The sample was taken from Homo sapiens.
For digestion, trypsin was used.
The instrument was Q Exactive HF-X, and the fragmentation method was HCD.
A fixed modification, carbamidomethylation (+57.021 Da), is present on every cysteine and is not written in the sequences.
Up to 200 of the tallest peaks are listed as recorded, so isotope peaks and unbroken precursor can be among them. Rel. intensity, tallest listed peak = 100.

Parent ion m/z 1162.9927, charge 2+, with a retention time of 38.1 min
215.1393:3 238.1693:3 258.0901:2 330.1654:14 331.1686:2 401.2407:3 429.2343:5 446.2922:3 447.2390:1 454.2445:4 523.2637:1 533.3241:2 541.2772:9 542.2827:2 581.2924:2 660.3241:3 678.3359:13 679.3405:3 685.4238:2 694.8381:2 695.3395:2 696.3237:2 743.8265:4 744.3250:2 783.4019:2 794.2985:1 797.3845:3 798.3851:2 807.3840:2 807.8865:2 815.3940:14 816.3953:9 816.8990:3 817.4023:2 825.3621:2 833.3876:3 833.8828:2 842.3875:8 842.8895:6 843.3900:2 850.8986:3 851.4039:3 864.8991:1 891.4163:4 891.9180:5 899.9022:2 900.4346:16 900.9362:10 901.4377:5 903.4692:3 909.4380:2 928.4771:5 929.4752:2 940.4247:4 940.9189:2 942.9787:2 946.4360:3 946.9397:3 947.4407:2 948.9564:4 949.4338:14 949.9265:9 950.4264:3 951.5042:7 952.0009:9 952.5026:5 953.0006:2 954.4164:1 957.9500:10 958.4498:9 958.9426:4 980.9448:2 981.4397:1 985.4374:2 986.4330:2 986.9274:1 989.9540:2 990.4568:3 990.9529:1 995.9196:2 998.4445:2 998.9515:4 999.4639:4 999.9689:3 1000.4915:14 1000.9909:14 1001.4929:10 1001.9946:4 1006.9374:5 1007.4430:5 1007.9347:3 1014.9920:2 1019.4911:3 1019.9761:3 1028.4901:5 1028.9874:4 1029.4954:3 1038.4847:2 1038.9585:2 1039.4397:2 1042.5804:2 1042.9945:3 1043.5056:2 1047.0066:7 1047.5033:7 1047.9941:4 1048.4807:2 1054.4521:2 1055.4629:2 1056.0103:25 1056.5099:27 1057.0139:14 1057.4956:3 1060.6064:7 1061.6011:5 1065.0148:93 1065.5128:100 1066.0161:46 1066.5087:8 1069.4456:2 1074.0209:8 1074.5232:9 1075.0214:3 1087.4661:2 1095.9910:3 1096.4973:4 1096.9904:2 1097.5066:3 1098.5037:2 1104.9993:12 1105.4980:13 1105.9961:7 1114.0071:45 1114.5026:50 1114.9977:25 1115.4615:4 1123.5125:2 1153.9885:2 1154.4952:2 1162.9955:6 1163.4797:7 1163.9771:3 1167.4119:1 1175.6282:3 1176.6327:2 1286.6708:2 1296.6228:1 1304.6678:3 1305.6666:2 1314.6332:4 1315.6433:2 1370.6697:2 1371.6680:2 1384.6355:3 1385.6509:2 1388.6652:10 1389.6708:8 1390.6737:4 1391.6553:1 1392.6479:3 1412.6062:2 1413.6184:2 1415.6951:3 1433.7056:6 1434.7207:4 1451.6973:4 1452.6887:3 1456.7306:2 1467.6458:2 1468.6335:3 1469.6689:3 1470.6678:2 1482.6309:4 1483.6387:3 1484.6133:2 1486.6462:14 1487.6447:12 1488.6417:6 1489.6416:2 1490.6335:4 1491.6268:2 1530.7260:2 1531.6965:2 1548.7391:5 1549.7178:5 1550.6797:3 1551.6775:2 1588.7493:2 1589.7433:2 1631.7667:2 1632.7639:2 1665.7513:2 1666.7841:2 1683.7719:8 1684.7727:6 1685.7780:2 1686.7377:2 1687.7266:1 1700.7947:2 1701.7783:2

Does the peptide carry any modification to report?
Modified: yes (phosphorylation on S5, phosphorylation on T6, a SILAC label on K11 and a SILAC label on K19).

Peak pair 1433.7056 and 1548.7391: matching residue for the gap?
The residue matching the gap of 115.0335 is aspartate (D), residue mass 115.0269.

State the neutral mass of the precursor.
(m/z − 1.00728) × 2 = 2323.971 Da.

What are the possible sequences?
{"TLDVS[Phospho]T[Phospho]DEEDK[Label:2H(4)]IHHSSESK[Label:2H(4)]": "confident"}

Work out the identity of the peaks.
215.14 = b2, 238.17 = y2, 330.17 = b3, 331.17 = b3 isotope, 401.24 = a4, 429.23 = b4, 454.24 = y4, 523.26 = y5-H2O, 541.28 = y5, 542.28 = y5 isotope, 660.32 = y6-H2O, 678.34 = y6, 679.34 = y6 isotope, 794.30 = b7-H3PO4, 797.38 = y7-H2O, 798.39 = y7-H2O isotope, 815.39 = y7, 816.40 = y7 isotope, 817.40 = y7 2nd isotope, 928.48 = y8, 929.48 = y8 isotope, 1006.94 = y17-H3PO4++, 1007.44 = y17-H3PO4++ isotope, 1042.58 = y9-H2O, 1060.61 = y9, 1061.60 = y9 isotope, 1114.01 = prec-H3PO4++, 1114.50 = prec-H3PO4++ isotope, 1115.00 = prec-H3PO4++ 2nd isotope, 1153.99 = prec-H2O++, 1154.50 = prec-H2O++ isotope, 1163.00 = prec++, 1167.41 = b10-H3PO4, 1175.63 = y10, 1176.63 = y10 isotope, 1304.67 = y11, 1305.67 = y11 isotope, 1412.61 = b12-H3PO4, 1413.62 = b12-H3PO4 isotope, 1415.70 = y12-H2O, 1433.71 = y12, 1434.72 = y12 isotope, 1530.73 = y13-H2O, 1548.74 = y13, 1631.77 = y14-H3PO4, 1632.76 = y14-H3PO4 isotope, 1686.74 = b14-H3PO4, 1687.73 = b14-H3PO4 isotope

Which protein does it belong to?
Intron Large complex component GCFC2 (GCFC2, P16383), residues 92 to 110.

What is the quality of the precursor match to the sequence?
With a calculated m/z of 1162.9922, the error comes to +0.4 ppm.